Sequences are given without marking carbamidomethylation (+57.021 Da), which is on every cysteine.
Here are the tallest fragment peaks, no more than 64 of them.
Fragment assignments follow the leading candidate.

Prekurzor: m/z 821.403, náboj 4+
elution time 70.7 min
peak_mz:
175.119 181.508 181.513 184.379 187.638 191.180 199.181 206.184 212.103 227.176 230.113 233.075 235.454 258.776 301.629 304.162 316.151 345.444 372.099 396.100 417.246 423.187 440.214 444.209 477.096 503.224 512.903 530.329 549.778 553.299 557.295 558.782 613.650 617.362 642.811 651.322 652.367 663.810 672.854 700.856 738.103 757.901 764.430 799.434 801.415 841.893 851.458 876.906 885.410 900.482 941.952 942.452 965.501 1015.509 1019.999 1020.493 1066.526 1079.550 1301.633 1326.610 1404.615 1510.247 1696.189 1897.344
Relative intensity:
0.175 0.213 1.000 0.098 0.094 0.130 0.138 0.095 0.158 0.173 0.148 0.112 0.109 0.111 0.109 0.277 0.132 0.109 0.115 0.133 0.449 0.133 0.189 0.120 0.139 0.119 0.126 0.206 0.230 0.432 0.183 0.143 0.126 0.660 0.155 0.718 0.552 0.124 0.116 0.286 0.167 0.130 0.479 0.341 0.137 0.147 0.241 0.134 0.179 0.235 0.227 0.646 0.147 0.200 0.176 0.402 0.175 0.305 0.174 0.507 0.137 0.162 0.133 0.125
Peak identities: 175.12: y1 +R, 304.16: y2 +E, 417.25: y3 +I, 530.33: y4 +I, 617.36: y5 +S, 764.43: y6 +F, 851.46: y7 +S, 965.50: y8 +N, 1079.55: y9 +N, 1326.61: y11 +SC, 663.81: y11^2+, 841.89: y14^2+ +DLQ, 885.41: y15^2+ +S, 941.95: y16^2+ +L, 1020.00: y18^2+ +GV, 212.10: b2 +NP, 440.21: b4 +EV, 553.30: b5 +L, 652.37: b6 +V, 799.43: b7 +F, 900.48: b8 +T, 1015.51: b9 +D, 1301.63: b12 +TQG, 423.19: b4-17, 199.18: internal II-28, 227.18: internal II, 230.11: internal TQ, 316.15: internal LSD, 444.21: internal SDLQ, 1020.49: y18^2+ isotope
Proposed sequence: NPEVLVFTDTQGVLSDLQSCNNSFSIIER
Confidence: very strong, 99%
Modifications: only the fixed ones | Formula: C141H224N38O50S | Intensity explained: 54% | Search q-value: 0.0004 | Source protein: Uncharacterized protein (CHLRE_12g555950v5, A0A2K3D5V4) | Protein positions: 1647-1675 | Species: Chlamydomonas reinhardtii | Neutral mass: 3281.583 Da | Residues the ladder does not order: N1-P2, E3-V4, T10-Q11, D16-Q18, S19-C20

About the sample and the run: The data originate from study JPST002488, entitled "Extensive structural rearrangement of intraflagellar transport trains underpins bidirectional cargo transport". The sample under study is from Chlamydomonas reinhardtii. Sample details: strain: CC-4422 (dhc1b-3, mt+); genotype: dhc1b-3 temperature-sensitive dynein-2 heavy chain mutant; material: cilia; treatment: 34 °C for 10 hours, in situ DSSO cross-linking; medium: Tris-acetate-phosphate (TAP); extract: DSSO cross-linked peptides, size exclusion chromatography fraction; fraction: SEC A4. The peptides result from digestion with trypsin. The spectra were recorded on Orbitrap Eclipse.